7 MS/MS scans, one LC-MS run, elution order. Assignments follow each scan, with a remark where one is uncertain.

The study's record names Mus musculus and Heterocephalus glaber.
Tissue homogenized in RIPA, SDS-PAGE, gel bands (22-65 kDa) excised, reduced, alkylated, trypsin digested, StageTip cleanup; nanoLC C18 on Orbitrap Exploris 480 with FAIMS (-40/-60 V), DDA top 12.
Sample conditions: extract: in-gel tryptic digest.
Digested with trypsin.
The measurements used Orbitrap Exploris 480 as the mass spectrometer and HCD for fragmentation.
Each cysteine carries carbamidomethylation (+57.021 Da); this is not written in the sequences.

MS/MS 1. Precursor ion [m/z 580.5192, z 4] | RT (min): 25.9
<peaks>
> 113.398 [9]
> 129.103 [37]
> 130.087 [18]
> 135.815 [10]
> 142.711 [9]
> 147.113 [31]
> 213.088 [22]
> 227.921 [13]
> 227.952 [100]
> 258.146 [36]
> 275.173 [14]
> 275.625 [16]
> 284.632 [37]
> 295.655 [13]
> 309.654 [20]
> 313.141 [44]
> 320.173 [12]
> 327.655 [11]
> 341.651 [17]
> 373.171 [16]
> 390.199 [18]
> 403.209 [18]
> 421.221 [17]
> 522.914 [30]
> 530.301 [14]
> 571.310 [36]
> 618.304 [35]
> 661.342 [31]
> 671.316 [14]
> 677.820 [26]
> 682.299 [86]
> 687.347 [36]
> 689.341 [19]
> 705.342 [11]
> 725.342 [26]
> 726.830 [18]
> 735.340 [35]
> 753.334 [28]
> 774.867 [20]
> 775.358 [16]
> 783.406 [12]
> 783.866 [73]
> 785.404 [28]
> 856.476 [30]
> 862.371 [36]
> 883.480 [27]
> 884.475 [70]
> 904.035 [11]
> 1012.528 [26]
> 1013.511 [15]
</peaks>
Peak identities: y1 147.113, y3 390.199, y10++ 677.820, y11++ 735.340, y12++ 783.866, y12+++ 522.914, b2 320.173, b3 421.221, b4++ 284.632, b5++ 313.141, b6 682.299, b6++ 341.651, b7 753.334, y1-H2O 129.103, y1-NH3 130.087, y2-H2O 258.146, y3-NH3 373.171, y5-H2O 687.347, y11-NH3++ 726.830, y12-H2O++ 774.867, y12-NH3++ 775.358, b3-H2O 403.209, b4-H2O++ 275.625, b6-CH4SO 618.304, b7-CH4SO 689.341, a7 725.342, PD internal 213.088
ID: RYTM[+15.9949]GGAPDYDRSQW[+15.9949]LNEK (0.65) / another sequence or form (0.35)
Precursor neutral mass: 2318.048 Da

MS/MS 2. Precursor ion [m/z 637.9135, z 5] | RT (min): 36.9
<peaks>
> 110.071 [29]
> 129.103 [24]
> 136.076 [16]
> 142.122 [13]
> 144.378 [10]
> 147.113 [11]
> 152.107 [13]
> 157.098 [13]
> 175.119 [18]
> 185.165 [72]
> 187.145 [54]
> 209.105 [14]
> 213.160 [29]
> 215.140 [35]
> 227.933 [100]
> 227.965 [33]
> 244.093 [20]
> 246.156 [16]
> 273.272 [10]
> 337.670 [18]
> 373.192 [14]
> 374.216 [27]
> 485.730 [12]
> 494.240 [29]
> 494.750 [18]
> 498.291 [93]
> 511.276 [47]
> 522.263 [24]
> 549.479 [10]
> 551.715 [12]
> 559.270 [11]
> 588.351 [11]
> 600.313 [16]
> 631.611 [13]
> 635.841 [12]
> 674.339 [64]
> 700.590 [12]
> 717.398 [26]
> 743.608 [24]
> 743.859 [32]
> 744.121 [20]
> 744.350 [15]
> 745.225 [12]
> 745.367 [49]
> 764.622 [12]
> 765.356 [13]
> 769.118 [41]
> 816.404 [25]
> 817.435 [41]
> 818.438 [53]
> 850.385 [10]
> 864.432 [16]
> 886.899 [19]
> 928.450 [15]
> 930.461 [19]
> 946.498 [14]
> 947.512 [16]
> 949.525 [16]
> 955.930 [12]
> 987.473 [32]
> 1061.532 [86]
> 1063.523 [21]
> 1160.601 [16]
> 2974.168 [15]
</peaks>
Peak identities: y1 175.119, y2 246.156, y3 374.216, y4 511.276, y5 674.339, y5++ 337.670, y6 745.367, y6++ 373.192, y7 816.404, y8 930.461, y9 987.473, y9++ 494.240, y16++ 886.899, y21+++ 765.356, b2 215.140, b10 949.525, y9-NH3++ 485.730, a2 187.145, immonium H 110.071, immonium Y 136.076
ID: LTGVEAHALGLVN[+0.9840]HAVDQNEEGNAAYHQAR (0.50) / LTGVEAHALGLVNHAVDQN[+0.9840]EEGNAAYHQAR (0.30) / LTGVEAHALGLVNHAVDQ[+0.9840]NEEGNAAYHQAR (0.10)
Precursor neutral mass: 3184.531 Da

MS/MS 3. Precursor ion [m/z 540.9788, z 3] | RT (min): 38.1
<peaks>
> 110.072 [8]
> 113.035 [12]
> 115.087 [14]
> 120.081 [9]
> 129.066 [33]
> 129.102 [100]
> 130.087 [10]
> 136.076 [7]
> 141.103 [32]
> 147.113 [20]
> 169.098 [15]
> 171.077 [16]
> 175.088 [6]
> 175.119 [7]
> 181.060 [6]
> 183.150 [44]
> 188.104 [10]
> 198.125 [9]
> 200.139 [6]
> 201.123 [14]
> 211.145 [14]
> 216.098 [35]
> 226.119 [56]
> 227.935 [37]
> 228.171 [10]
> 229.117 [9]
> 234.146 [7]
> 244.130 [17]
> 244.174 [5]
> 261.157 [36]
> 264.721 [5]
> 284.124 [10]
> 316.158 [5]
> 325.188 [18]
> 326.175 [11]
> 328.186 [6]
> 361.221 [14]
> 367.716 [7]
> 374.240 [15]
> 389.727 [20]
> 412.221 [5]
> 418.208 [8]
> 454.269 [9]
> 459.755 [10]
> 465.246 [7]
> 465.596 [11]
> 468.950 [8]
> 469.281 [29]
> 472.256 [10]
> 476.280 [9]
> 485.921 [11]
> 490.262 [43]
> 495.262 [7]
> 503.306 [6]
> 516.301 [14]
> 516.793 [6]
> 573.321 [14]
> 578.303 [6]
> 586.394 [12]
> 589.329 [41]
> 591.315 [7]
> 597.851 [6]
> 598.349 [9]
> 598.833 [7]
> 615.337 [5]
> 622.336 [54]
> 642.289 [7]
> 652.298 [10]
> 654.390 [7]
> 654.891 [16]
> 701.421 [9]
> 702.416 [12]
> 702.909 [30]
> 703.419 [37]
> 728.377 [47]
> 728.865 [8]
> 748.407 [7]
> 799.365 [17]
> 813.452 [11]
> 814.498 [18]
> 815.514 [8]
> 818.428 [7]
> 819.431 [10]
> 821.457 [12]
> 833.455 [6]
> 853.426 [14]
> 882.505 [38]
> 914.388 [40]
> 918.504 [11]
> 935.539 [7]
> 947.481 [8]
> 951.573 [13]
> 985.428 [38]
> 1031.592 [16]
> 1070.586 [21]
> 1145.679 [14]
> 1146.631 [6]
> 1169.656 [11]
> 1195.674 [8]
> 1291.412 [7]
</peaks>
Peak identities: y1 147.113, y2 261.157, y3 374.240, y5 586.394, y6 701.421, y7 814.498, y8 951.573, y10++ 597.851, y11++ 654.390, y12++ 702.909, y12+++ 468.950, b2 216.098, y1-H2O 129.102, y1-NH3 130.087, y2-NH3 244.130, y10-NH3++ 589.329, b6-H2O++ 326.175, b11-NH3++ 615.337, a2 188.104, immonium H 110.072, y12+++ isotope 469.281, y10++ isotope 598.349, y11++ isotope 654.891
ID: TNPIDKHLDVLINK isolated at M+1 (0.99)
Modifications: none
Precursor neutral mass: 1619.915 Da (M+1 peak)
Order taken from the database: T1-N2, D5-K6, V10-L11

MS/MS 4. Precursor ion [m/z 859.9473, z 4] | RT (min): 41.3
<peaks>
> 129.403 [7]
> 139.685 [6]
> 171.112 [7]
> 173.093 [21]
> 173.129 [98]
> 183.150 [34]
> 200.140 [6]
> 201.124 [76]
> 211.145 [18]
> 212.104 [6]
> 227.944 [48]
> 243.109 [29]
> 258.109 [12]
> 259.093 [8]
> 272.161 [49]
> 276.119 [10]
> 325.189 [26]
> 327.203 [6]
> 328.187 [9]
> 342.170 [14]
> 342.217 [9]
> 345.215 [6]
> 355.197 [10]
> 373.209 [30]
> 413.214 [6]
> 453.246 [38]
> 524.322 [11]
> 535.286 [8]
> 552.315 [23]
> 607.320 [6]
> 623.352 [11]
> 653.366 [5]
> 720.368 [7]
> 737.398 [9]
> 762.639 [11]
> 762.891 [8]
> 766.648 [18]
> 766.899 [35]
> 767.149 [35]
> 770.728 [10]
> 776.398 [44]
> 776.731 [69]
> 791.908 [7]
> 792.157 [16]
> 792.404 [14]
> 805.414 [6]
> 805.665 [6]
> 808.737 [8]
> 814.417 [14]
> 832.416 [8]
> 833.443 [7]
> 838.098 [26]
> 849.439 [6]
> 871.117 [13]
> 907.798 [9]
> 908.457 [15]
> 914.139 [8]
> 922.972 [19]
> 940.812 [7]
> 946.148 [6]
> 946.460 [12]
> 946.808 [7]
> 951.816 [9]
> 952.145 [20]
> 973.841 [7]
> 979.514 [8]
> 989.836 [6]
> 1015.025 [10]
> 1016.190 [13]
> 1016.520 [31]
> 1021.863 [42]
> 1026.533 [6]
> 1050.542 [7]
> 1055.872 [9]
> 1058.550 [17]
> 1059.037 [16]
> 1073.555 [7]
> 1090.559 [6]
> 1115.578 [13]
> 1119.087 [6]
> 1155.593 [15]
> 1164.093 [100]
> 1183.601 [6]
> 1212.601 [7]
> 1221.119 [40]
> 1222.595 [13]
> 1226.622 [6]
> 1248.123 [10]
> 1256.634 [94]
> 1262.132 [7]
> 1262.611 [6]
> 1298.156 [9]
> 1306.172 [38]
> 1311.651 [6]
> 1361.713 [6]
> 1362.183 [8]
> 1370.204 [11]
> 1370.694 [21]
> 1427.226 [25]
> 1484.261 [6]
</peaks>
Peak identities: y2 276.119, y13++ 792.404, y15++ 849.439, y16++ 922.972, y17++ 979.514, y18++ 1015.025, y19++ 1058.550, y20++ 1115.578, y21++ 1164.093, y21+++ 776.398, y22++ 1221.119, y22+++ 814.417, y23++ 1256.634, y23+++ 838.098, y24++ 1306.172, y24+++ 871.117, y25++ 1370.204, y26++ 1427.226, y26+++ 951.816, y28+++ 1021.863, y29++++ 791.908, b2 201.124, b3 272.161, b4 373.209, y2-H2O 258.109, y2-NH3 259.093, y21-NH3++ 1155.593, y22-NH3++ 1212.601, y23-NH3++ 1248.123, b4-H2O 355.197, a2 173.129, a4 345.215, VA internal 171.112, AT internal 173.093, PL-CO internal 183.150, PL internal 211.145, NP internal 212.104, NQ internal 243.109, PLN internal 325.189, EVV internal 328.187, VNK internal 342.217, NQVA internal 413.214, PLNQ internal 453.246, PLNQV internal 552.315, PLNQVA internal 623.352, y21+++ isotope 776.731, y29++++ isotope 792.157, y26+++ isotope 952.145, y25++ isotope 1370.694
ID: TVATPLNQVANPNSAIFGGARPREEVVNKEQE isolated at M+1 (0.95)
Modifications: none
Precursor neutral mass: 3435.760 Da (M+1 peak)
Order taken from the database: T1-V2, P5-L6, A20-E30, Q31-E32

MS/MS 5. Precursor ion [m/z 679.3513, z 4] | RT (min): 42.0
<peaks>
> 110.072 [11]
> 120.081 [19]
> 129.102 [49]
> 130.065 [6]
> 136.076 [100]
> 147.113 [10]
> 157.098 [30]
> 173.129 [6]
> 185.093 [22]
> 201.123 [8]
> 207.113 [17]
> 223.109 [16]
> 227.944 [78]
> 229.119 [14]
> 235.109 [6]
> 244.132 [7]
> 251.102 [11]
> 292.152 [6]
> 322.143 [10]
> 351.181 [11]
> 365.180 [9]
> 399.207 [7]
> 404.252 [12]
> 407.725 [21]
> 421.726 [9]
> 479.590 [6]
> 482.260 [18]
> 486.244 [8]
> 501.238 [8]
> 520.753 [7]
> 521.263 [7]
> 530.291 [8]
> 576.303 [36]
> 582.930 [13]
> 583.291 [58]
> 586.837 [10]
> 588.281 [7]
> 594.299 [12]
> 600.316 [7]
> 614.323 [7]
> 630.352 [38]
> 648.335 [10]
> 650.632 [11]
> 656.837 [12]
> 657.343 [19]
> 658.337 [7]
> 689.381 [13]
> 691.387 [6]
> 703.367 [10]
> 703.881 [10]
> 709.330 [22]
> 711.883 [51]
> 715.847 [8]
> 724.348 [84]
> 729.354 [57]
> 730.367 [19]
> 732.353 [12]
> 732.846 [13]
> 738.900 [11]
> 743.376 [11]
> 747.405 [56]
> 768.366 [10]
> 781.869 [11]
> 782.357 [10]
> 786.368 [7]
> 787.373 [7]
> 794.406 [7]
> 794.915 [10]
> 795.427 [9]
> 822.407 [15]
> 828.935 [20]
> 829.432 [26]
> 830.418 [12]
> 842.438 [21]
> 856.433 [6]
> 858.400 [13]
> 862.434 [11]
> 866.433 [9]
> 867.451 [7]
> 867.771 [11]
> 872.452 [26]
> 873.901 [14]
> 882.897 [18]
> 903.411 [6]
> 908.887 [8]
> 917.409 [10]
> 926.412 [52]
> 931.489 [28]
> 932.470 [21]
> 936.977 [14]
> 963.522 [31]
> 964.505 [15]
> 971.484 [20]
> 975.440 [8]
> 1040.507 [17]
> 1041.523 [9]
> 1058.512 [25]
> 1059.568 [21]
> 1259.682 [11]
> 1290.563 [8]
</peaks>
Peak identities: none made
ID: none found
Precursor neutral mass: 2713.376 Da

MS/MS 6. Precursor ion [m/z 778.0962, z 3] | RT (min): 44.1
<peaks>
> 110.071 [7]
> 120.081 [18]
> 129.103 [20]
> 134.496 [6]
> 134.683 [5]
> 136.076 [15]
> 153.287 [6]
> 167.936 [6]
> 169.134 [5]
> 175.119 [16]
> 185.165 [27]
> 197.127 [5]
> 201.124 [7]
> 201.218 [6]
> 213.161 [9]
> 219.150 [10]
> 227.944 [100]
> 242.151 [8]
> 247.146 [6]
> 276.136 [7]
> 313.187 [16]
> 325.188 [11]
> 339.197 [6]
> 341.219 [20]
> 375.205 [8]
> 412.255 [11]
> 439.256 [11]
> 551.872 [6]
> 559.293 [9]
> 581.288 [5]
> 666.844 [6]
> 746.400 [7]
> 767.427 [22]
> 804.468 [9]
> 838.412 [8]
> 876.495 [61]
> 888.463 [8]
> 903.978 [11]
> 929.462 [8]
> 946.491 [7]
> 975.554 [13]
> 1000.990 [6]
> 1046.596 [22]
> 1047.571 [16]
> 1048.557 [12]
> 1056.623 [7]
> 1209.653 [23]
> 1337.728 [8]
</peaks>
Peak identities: y1 175.119, y7 876.495, y8 975.554, y9 1046.596, y10 1209.653, y11 1337.728, y13++ 767.427, y16++ 903.978, b2 213.161, b3 341.219, b4 412.255, a2 185.165, ALG internal 242.151, LQA internal 313.187, PVQ internal 325.188, immonium Y 136.076
ID: VLQALGSEPVQYAVPVVKYDR isolated at M+1 (0.99)
Modifications: none
Protein: Unconventional myosin-Ic (Myo1c, G5BCW0)
Species: Heterocephalus glaber
Precursor neutral mass: 2331.267 Da (M+1 peak)
Order taken from the database: V1-L2, G6-E8, P9-V10, P15-D20

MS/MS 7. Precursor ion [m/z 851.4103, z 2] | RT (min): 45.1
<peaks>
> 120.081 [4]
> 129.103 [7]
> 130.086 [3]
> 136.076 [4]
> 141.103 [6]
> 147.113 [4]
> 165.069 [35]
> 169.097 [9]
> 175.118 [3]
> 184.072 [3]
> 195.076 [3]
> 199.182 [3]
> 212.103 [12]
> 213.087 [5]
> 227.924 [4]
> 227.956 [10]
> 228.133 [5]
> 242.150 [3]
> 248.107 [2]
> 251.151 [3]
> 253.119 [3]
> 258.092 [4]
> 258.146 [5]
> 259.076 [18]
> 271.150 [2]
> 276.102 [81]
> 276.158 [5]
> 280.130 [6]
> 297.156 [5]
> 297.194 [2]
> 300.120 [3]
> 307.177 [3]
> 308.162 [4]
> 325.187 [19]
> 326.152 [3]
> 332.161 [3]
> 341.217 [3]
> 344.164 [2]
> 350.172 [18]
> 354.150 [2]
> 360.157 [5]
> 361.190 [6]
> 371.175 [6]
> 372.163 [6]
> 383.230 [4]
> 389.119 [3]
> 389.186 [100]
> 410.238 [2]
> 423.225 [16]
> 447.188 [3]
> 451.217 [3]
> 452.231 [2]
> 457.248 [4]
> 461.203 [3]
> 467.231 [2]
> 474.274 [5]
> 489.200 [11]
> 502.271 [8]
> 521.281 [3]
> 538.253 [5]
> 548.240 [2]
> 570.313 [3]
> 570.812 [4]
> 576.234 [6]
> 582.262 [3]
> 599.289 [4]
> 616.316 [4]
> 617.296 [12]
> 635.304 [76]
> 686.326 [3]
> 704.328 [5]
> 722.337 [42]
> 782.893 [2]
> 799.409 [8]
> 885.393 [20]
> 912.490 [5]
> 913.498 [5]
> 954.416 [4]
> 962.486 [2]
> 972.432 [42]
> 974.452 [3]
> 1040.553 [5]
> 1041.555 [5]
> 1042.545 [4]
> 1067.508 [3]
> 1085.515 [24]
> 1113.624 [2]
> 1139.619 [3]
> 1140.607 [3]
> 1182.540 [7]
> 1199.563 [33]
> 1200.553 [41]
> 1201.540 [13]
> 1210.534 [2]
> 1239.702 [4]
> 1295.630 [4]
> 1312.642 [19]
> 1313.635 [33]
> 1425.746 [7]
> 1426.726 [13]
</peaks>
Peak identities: y1 147.113, y2 276.158, y3 423.225, y4 538.253, y5 635.304, y6 722.337, y7 885.393, y8 972.432, y9 1085.515, y10 1200.553, y11 1313.635, y12 1426.726, b2 276.102, b3 389.186, b4 502.271, b5 617.296, b9 1067.508, y1-H2O 129.103, y1-NH3 130.086, y2-H2O 258.146, y6-H2O 704.328, y8-H2O 954.416, y10-H2O 1182.540, y11-H2O 1295.630, b2-CH4SO 212.103, b2-H2O 258.092, b2-NH3 259.076, b3-CH4SO 325.187, b3-H2O 371.175, b3-NH3 372.163, b5-H2O 599.289, b7-H2O 799.409, a2 248.107, a3 361.190, a4 474.274, PD internal 213.087, QL internal 242.150, SPD internal 300.120, PDF internal 360.157, SPDF internal 447.188, LSYS internal 451.217, PDFE internal 489.200, immonium F 120.081, immonium Y 136.076
ID: M[+15.9949]QLIN[+0.9840]LSYSPDFEK (0.90) / M[+15.9949]QLINLSYSPDFEK isolated at M+1 (0.05)
Modifications: oxidation on M1 and deamidation on N5
Mass error: +5.5 ppm
Protein: Glutathione S-transferase (LOC101705794, A0AAX6PK27)
Species: Heterocephalus glaber
Precursor neutral mass: 1700.806 Da
Order taken from the database: M1-Q2